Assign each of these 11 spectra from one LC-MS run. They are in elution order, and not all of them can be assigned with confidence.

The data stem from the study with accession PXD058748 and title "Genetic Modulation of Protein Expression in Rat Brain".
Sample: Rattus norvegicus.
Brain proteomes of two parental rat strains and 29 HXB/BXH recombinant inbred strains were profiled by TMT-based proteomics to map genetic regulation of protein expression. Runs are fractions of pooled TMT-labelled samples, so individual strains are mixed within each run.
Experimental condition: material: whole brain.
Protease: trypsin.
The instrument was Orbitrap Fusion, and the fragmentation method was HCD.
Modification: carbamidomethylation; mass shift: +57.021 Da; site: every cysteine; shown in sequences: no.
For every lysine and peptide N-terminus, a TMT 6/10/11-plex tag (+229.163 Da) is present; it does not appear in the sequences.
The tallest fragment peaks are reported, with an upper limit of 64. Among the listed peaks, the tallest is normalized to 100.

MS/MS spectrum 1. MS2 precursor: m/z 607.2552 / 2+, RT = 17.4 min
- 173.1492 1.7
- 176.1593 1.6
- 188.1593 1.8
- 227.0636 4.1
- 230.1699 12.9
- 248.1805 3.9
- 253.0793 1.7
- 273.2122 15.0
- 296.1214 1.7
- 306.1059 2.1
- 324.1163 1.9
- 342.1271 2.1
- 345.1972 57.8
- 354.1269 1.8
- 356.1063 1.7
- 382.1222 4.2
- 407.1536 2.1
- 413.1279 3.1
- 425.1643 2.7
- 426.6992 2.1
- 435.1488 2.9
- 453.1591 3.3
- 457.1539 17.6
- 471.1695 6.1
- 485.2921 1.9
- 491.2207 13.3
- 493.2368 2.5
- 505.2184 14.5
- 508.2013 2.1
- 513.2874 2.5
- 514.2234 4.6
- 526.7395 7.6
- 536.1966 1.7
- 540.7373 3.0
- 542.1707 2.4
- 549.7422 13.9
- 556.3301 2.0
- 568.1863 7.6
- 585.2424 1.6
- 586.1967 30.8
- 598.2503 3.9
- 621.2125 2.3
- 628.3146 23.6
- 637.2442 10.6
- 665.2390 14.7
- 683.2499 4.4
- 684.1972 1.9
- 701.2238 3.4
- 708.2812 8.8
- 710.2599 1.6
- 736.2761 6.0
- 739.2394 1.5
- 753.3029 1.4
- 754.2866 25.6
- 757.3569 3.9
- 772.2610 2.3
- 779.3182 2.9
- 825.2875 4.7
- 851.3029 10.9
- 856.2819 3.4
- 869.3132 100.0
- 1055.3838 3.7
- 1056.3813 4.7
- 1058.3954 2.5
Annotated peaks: 869.31: y6, 345.20: b1, 505.22: b2, 230.17: whole tag, 851.30: y6-H2O, 598.25: p-H2O²⁺
Assignment: DCM(+15.99)EEER
Confidence: about even, 55%
Runners-up: CDM(+15.99)EEER, less likely, 20%
The peaks leave doubt about the order of one residue pair.

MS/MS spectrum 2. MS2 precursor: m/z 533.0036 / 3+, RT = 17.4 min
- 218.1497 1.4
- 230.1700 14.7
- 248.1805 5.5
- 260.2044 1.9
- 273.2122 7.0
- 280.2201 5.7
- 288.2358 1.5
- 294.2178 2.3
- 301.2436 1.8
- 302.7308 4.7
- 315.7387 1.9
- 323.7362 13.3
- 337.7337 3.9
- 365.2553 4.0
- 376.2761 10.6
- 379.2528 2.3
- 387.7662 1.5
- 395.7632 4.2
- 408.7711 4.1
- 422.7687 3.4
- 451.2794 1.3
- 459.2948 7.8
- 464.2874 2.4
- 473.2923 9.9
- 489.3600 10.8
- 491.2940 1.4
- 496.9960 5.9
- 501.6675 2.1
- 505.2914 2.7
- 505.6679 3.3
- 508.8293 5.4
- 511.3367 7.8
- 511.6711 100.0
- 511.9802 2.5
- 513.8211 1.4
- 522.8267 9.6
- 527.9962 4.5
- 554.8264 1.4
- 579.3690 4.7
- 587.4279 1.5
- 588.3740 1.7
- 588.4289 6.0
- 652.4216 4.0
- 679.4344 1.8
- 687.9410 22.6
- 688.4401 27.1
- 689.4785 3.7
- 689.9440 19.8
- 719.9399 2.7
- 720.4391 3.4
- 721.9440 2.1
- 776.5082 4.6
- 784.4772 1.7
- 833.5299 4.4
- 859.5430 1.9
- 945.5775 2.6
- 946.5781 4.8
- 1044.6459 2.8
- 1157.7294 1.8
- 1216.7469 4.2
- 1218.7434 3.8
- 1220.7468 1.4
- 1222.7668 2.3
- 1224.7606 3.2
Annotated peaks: 511.67: p-CH4SO³⁺, 230.17: whole tag, 489.36: y2, 376.28: y1, 588.43: y3, 946.58: y7-CH4SO, 776.51: y5, 337.73: b2²⁺, 689.48: y4, 1044.65: b6-CH4SO, 505.29: b5²⁺, 945.58: b5-CH4SO, 294.22: b1²⁺, 859.54: y6-CH4SO, 1157.73: b7-CH4SO, 587.43: b1, 554.83: b6²⁺
Assignment: KSM(+15.99)STVIK
Confidence: about even, 55%
Runners-up: KSM(+15.99)STVLK, less likely, 35%
Mass alone cannot separate the I and L versions.

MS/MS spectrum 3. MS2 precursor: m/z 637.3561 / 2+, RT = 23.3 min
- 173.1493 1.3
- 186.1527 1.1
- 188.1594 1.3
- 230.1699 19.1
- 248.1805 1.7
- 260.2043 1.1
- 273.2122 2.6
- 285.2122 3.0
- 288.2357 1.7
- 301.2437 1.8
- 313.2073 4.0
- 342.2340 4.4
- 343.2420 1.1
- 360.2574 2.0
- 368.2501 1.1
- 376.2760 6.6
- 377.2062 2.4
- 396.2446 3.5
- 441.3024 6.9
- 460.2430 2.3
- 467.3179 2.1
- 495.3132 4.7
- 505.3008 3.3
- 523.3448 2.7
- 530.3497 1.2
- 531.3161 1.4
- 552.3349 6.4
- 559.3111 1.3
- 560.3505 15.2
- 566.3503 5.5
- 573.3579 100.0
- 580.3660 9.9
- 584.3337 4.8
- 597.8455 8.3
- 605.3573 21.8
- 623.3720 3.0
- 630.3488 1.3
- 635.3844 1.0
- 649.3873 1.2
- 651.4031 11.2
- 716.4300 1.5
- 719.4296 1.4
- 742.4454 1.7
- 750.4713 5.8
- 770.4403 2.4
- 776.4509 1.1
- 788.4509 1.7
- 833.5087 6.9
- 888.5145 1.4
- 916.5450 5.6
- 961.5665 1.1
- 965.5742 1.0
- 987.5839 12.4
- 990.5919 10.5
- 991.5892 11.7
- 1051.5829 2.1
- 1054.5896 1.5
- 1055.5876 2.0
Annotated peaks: 605.36: p-CH4SO²⁺, 230.17: whole tag, 651.40: y4, 580.37: y3, 833.51: y6-CH4SO, 376.28: y1, 750.47: y5, 523.34: y2, 377.21: b1, 460.24: b2-CH4SO, 630.35: b4-CH4SO, 559.31: b3-CH4SO
Assignment: M(+15.99)M(+15.99)VAGFK
Confidence: highly likely, 90%
Runners-up: -
PTMs: oxidation on M1 and oxidation on M2; Theoretical neutral mass: 1272.6976 Da; Precursor error: +0.0 ppm; Source protein: Heterogeneous nuclear ribonucleoprotein U (Hnrnpu, Q6IMY8); Taxon: Rattus norvegicus

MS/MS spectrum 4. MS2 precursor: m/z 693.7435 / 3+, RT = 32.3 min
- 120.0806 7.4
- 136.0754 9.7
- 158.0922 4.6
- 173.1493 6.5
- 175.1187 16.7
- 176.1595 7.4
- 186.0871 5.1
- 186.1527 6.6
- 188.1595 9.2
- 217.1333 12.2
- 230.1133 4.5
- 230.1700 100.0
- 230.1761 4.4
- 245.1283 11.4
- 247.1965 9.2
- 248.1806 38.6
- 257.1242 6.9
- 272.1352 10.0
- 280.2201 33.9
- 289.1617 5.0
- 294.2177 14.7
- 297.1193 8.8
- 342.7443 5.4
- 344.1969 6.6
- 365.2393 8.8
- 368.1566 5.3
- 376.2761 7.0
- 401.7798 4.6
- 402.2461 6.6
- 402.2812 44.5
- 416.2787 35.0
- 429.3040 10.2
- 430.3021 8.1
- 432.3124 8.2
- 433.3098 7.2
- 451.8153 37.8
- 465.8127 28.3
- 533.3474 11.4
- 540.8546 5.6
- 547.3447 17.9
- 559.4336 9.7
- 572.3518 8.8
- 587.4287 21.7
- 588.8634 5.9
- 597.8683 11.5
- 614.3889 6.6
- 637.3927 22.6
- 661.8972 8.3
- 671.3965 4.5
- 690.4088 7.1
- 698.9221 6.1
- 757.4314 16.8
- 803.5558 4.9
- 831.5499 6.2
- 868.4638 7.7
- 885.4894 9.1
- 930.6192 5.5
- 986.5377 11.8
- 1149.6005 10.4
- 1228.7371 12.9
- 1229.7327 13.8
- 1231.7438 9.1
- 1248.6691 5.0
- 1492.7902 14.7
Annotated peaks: 230.17: whole tag, 416.28: b3²⁺, 465.81: b4²⁺, 587.43: b1, 547.34: b5²⁺, 757.43: y7, 175.12: y1, 1492.79: y13, 294.22: b1²⁺, 986.54: y9, 597.87: b6²⁺, 1149.60: y10, 272.14: y2-NH3, 136.08: imm Y, 559.43: a1, 885.49: y8, 572.35: y5, 661.90: b7²⁺, 868.46: y8-NH3, 120.08: imm F, 690.41: b8²⁺, 257.12: internal-GQA, 402.25: y3, 344.20: internal-PFV, 831.55: b3, 588.86: b6-H2O²⁺, 930.62: b4, 342.74: b2²⁺, 1248.67: y11, 289.16: y2, 803.56: a3, 158.09: y1-NH3
Assignment: KPFVYTQGQAVLNR
Confidence: almost certain, 99%
Runners-up: -
PTMs: only the fixed ones; Theoretical neutral mass: 2078.2042 Da; Precursor error: +2.1 ppm; Source protein: Aminopeptidase B (Rnpep, O09175); Taxon: Rattus norvegicus

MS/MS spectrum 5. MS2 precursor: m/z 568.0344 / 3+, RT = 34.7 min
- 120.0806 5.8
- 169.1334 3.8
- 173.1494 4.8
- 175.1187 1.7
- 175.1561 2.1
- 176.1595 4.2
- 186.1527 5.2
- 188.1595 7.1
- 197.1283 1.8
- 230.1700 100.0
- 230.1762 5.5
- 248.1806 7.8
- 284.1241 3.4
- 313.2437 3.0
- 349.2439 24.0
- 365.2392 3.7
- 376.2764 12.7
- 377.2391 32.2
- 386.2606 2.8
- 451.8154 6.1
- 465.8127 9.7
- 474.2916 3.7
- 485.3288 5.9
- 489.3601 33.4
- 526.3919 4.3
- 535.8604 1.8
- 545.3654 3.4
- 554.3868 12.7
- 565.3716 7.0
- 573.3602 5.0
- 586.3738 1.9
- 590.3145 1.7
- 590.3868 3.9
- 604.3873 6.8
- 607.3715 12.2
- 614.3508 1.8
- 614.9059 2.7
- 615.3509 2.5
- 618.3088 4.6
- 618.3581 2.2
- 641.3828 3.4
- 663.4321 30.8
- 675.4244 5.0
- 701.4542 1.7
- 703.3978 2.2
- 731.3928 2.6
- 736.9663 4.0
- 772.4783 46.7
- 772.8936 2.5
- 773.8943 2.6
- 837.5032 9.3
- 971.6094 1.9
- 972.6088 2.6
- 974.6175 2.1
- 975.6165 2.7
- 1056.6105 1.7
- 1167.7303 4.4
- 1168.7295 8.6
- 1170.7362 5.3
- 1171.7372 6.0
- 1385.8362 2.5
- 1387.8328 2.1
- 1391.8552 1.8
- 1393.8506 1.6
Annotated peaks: 230.17: whole tag, 772.48: y5, 489.36: y2, 377.24: b1, 663.43: y8²⁺, 349.24: a1, 554.39: internal-PVK, 376.28: y1, 607.37: b7²⁺, 465.81: b4²⁺, 837.50: internal-PVKPAD, 565.37: y6²⁺, 604.39: y3, 120.08: imm F, 675.42: y4, 573.36: b3, 169.13: internal-PV-CO, 474.29: b2, 284.12: internal-PAD, 641.38: internal-KPAD, 545.37: a3, 614.91: y7²⁺, 586.37: y3-H2O, 197.13: internal-PV
Assignment: FPVKPADLK
Confidence: almost certain, 99%
Runners-up: -
PTMs: only the fixed ones; Theoretical neutral mass: 1701.0798 Da; Precursor error: +0.9 ppm; Source protein: Cullin-4B (Cul4b, A6JMK5); Taxon: Rattus norvegicus

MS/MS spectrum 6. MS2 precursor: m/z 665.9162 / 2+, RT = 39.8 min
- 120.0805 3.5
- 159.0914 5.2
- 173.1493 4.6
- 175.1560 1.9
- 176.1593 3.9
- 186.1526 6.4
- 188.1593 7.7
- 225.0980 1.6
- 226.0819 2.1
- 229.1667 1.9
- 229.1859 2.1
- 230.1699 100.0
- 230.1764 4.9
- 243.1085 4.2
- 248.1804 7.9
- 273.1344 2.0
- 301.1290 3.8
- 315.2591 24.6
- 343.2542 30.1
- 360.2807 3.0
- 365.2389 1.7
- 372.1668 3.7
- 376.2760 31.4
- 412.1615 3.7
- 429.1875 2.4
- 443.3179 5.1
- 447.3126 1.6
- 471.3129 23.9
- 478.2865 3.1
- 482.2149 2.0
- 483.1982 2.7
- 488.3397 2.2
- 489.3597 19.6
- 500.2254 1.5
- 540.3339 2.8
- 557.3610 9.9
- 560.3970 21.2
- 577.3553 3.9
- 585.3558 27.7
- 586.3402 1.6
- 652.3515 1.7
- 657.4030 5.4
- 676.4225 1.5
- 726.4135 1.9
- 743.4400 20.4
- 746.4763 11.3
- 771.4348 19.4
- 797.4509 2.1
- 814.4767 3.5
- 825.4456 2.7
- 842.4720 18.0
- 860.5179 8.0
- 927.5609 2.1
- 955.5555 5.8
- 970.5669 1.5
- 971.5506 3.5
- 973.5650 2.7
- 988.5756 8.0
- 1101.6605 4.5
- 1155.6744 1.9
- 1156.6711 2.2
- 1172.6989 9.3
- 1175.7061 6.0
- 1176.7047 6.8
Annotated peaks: 230.17: whole tag, 376.28: y1, 343.25: b1, 585.36: b3, 315.26: a1, 471.31: b2, 560.40: y3, 743.44: a4, 489.36: y2, 771.43: b4, 842.47: b5, 746.48: y4, 557.36: a3, 860.52: y5, 988.58: y6, 955.56: b6, 657.40: p-NH3²⁺, 159.09: imm W, 443.32: a2, 243.11: internal-QN, 301.13: internal-NW, 372.17: internal-NWA, 971.55: y6-NH3, 814.48: a5, 825.45: b5-NH3, 429.19: internal-QNW, 927.56: a6, 273.13: internal-NW-CO, 500.23: internal-QNWA
Assignment: LQNWALK
Confidence: almost certain, 99%
Runners-up: -
PTMs: only the fixed ones; Theoretical neutral mass: 1329.8175 Da; Precursor error: +0.3 ppm; Source protein: Guanidinoacetate N-methyltransferase (Gamt, P10868); Taxon: Rattus norvegicus

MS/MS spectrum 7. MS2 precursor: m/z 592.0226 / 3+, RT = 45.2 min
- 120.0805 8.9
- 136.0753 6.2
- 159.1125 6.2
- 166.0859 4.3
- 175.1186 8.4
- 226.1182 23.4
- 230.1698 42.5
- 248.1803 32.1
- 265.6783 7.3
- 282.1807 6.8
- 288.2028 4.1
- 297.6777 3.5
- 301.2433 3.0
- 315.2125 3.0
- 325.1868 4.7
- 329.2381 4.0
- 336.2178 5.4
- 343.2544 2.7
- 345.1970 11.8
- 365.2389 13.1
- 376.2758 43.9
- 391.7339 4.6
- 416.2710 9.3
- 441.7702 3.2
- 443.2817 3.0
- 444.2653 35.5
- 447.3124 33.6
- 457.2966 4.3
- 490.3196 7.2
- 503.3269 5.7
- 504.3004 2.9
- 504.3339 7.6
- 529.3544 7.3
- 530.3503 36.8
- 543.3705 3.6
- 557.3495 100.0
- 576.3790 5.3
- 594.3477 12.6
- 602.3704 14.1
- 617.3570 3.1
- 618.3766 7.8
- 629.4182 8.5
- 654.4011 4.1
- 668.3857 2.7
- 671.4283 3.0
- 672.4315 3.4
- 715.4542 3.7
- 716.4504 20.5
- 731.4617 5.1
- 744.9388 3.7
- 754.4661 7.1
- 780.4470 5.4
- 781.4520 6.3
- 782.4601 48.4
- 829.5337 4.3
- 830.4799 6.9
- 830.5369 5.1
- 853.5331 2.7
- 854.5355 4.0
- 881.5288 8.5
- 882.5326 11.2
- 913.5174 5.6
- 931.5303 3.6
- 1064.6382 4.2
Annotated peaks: 557.35: b3, 782.46: b5, 376.28: y1, 230.17: whole tag, 530.35: y3-CH4SO, 444.27: b2, 447.31: y2, 226.12: internal-PQ, 716.45: y5-CH4SO, 594.35: y3, 345.20: b1, 416.27: a2, 881.53: b6, 629.42: y4-CH4SO, 265.68: y3-CH4SO²⁺, 529.35: a3, 754.47: a5, 780.45: y5, 325.19: internal-PQV, 829.53: y6-CH4SO, 654.40: b4, 297.68: y3²⁺, 853.53: a6
Assignment: DVLPQVLSVM(+15.99)AK
Confidence: almost certain, 99%
Runners-up: -
PTMs: oxidation on M10; Theoretical neutral mass: 1773.0476 Da; Precursor error: -0.9 ppm; Source protein: PNMA family member 8B (Pnma8b, D3ZQN3); Taxon: Rattus norvegicus

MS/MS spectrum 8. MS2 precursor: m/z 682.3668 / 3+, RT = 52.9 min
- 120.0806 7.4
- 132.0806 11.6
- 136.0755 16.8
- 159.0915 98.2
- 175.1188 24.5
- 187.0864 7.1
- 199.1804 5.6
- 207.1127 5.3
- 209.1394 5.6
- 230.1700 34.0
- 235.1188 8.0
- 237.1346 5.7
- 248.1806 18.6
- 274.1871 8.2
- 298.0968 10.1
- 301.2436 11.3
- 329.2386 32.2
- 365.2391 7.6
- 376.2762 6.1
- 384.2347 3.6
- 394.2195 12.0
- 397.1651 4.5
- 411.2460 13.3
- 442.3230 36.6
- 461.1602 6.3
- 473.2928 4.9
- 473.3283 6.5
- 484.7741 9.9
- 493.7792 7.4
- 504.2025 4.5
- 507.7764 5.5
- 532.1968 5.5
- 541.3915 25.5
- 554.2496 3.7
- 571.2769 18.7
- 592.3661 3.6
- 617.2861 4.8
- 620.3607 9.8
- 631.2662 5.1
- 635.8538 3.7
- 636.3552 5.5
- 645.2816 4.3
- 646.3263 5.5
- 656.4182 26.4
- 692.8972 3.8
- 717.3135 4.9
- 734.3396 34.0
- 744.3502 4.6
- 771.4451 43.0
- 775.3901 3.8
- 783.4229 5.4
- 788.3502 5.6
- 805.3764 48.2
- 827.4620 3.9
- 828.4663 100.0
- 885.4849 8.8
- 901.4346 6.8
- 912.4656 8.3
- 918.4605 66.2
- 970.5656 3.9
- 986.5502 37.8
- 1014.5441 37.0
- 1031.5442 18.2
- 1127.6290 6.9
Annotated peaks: 828.47: b6, 159.09: imm W, 918.46: y7, 805.38: y6, 771.45: b5, 986.55: a7, 1014.54: b7, 442.32: b2, 734.34: y5, 230.17: whole tag, 329.24: b1, 656.42: b4, 541.39: b3, 175.12: y1, 571.28: y4, 1031.54: y8, 136.08: imm Y, 411.25: y3, 394.22: y3-NH3, 301.24: a1, 298.10: internal-CH, 274.19: y2, 1127.63: b8, 901.43: y7-NH3, 461.16: internal-YCH, 237.13: internal-HV, 788.35: y6-NH3, 209.14: internal-HV-CO, 532.20: internal-AYCH, 717.31: y5-NH3, 397.17: internal-CHV, 554.25: y4-NH3
Assignment: VLVDDGWILAYCHVR
Confidence: almost certain, 99%
Runners-up: -
PTMs: only the fixed ones; Theoretical neutral mass: 2044.0767 Da; Precursor error: +0.9 ppm; Source protein: Prolyl endopeptidase-like (Prepl, Q5HZA6); Taxon: Rattus norvegicus

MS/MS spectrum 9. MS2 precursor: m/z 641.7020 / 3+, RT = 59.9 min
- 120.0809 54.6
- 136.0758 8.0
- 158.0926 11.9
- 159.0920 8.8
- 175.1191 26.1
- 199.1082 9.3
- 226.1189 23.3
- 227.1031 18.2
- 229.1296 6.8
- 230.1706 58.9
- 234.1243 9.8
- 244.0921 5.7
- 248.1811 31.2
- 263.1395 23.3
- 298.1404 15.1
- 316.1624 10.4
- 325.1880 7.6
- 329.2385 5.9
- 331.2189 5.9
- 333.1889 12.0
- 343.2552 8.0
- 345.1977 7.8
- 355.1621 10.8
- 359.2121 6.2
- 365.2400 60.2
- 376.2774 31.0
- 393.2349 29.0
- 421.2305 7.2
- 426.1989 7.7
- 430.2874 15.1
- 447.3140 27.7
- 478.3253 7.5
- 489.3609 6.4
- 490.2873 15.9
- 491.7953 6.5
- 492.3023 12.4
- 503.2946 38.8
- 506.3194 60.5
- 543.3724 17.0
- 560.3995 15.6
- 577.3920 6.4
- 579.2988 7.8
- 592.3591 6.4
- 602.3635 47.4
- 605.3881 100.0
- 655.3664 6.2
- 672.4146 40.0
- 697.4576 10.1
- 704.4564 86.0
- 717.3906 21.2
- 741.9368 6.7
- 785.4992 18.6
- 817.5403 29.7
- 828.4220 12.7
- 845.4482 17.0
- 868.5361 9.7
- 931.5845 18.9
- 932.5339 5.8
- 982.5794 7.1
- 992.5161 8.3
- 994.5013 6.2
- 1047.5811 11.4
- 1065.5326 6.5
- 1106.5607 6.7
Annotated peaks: 605.39: b3, 704.46: b4, 506.32: b2, 365.24: a1, 230.17: whole tag, 120.08: imm F, 602.36: y6, 503.29: y5, 817.54: b5, 393.23: b1, 175.12: y1, 717.39: y7, 931.58: b6, 845.45: y8, 828.42: y8-NH3, 333.19: y3, 158.09: y1-NH3, 316.16: y3-NH3, 992.52: y9, 136.08: imm Y, 478.33: a2, 229.13: y2-NH3, 1106.56: y10, 577.39: a3, 244.09: internal-QD
Assignment: YLVVLNFQDVGLSAR
Confidence: almost certain, 99%
Runners-up: -
PTMs: only the fixed ones; Theoretical neutral mass: 1922.0828 Da; Precursor error: +0.7 ppm; Source protein: Amino acid transporter heavy chain SLC3A2 (Slc3a2, Q794F9); Taxon: Rattus norvegicus

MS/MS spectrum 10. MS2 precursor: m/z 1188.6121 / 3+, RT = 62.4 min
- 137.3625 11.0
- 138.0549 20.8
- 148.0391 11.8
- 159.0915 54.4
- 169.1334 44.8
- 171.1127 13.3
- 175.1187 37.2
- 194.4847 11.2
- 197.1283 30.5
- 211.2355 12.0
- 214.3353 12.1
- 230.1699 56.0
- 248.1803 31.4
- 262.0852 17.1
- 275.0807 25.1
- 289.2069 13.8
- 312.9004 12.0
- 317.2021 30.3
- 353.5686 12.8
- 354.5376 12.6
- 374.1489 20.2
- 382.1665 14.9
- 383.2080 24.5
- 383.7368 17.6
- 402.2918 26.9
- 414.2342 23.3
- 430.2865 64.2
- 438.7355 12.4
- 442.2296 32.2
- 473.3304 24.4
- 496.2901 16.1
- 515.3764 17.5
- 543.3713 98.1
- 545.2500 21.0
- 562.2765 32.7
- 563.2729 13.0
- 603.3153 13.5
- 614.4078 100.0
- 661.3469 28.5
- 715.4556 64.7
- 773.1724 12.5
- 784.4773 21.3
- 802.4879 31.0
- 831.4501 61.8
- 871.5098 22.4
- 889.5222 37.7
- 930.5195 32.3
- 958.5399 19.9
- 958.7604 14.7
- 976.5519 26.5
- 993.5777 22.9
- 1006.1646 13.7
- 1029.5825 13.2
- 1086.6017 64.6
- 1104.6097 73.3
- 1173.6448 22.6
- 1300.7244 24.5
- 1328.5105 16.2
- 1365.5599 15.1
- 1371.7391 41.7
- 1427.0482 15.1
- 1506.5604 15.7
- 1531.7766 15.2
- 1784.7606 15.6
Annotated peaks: 614.41: b4, 543.37: b3, 1104.61: b9, 715.46: b5, 1086.60: y10, 430.29: b2, 831.45: y7, 230.17: whole tag, 159.09: imm W, 169.13: internal-PV-CO, 1371.74: y13, 889.52: b7, 175.12: y1, 562.28: y4, 930.52: y8, 442.23: internal-PTSGV, 802.49: b6, 197.13: internal-PV, 317.20: b1, 661.35: y5, 402.29: a2, 976.55: b8, 275.08: internal-NC, 383.21: internal-PVW, 1300.72: b11, 1173.64: y11, 871.51: b7-H2O, 784.48: b6-H2O, 545.25: y4-NH3, 374.15: internal-VNC, 958.54: b8-H2O, 515.38: a3, 262.09: internal-M(+15.99)N, 496.29: internal-PVWL, 1531.78: y14, 289.21: a1, 171.11: internal-GL, 1029.58: y9
Assignment: SILATSSSQPVWLTAM(+15.99)NCPTSGVVGLVNCLR
Confidence: almost certain, 99%
Runners-up: -
PTMs: oxidation on M16; Theoretical neutral mass: 3562.8149 Da; Precursor error: -0.1 ppm; Source protein: Fatty acid synthase (Fasn, P12785); Taxon: Rattus norvegicus

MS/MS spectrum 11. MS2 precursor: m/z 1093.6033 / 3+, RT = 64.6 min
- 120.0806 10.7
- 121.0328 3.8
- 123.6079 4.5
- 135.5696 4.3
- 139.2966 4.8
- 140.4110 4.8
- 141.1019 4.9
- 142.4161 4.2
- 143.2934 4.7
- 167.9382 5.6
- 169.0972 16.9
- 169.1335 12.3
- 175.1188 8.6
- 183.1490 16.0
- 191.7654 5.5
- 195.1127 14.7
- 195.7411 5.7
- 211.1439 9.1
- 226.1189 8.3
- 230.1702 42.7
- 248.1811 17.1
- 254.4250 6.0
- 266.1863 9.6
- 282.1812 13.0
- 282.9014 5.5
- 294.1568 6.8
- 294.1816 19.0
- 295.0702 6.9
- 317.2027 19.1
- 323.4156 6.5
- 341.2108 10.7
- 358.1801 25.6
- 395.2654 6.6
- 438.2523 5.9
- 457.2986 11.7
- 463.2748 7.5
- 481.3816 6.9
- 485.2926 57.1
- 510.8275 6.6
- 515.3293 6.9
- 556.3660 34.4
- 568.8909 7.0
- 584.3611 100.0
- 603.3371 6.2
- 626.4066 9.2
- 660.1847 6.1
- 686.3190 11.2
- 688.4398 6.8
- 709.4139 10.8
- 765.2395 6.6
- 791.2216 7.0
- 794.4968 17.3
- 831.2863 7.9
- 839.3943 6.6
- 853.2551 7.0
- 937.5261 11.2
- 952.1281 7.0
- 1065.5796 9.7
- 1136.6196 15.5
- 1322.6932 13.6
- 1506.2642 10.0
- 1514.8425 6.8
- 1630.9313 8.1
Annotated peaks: 584.36: b4, 485.29: b3, 230.17: whole tag, 556.37: a4, 358.18: internal-PIM(+15.99), 317.20: b1, 294.18: internal-PPV, 794.50: b6, 1136.62: y11, 1322.69: y12, 282.18: internal-PAL, 457.30: a3, 937.53: y9, 686.32: internal-PIM(+15.99)VND, 709.41: y7, 1065.58: y10, 175.12: y1, 515.33: y5, 294.16: internal-VGH, 395.27: internal-PALL
Assignment: SPAVPIM(+15.99)VNDPPVPALLWAQEVGHVLAGR
Confidence: highly likely, 90%
Runners-up: -
PTMs: oxidation on M7; Theoretical neutral mass: 3277.7848 Da; Precursor error: +1.0 ppm; Source protein: Seipin (Bscl2, A0A8I5Y6M7); Taxon: Rattus norvegicus